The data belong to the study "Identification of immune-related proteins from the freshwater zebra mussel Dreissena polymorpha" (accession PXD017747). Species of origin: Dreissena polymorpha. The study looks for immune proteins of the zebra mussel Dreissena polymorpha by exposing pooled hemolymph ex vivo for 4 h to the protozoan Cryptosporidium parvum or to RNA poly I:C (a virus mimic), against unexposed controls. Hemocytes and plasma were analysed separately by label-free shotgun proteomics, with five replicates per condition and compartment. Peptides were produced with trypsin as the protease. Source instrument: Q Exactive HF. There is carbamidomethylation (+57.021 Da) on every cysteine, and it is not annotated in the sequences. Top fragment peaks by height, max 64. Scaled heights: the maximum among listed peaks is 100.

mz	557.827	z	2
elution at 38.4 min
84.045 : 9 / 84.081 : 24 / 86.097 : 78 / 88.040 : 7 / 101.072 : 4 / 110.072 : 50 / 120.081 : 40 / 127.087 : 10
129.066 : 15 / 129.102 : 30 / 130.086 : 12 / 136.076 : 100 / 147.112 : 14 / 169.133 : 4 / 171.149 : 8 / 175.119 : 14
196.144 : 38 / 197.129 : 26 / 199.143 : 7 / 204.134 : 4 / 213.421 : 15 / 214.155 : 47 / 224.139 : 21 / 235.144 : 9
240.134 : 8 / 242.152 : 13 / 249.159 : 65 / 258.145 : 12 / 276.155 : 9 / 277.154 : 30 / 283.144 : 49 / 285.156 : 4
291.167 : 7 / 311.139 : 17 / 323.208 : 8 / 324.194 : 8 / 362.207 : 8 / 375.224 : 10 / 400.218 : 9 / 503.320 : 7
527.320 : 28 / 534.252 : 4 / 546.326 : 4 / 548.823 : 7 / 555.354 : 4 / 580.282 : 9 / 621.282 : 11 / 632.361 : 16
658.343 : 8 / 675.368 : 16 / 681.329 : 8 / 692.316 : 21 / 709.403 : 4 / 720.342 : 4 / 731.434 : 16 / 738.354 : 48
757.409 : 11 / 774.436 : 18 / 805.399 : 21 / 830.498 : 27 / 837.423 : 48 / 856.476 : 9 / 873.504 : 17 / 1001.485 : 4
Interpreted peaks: y1 +K = 147.112, y2 +E = 276.155, y3 +V = 375.224, y4 +K(carb) = 546.326, y5 +E = 675.368, y6 +V = 774.436, y7 +V = 873.504, b2 +QI = 242.152, y1-H2O = 129.102, y1-NH3 = 130.086, y2-H2O = 258.145, y5-NH3 = 658.343, y6-NH3 = 757.409, y7-NH3 = 856.476, b2-H2O = 224.139, b3-H2O = 323.208, b3-NH3 = 324.194, b6-NH3 2+ = 362.207, a1 = 101.072, a2 = 214.155, parent-H2O 2+ = 548.823, VEK(carb) internal = 400.218, immonium E-H2O = 84.045, immonium K-NH3 = 84.081, immonium L/I = 86.097
Best hit: QIVVEK(carb)VEK - fairly confident
Calculated mass: 1113.6394 Da | Explained intensity: 33% | Precursor neutral mass: 1113.639 Da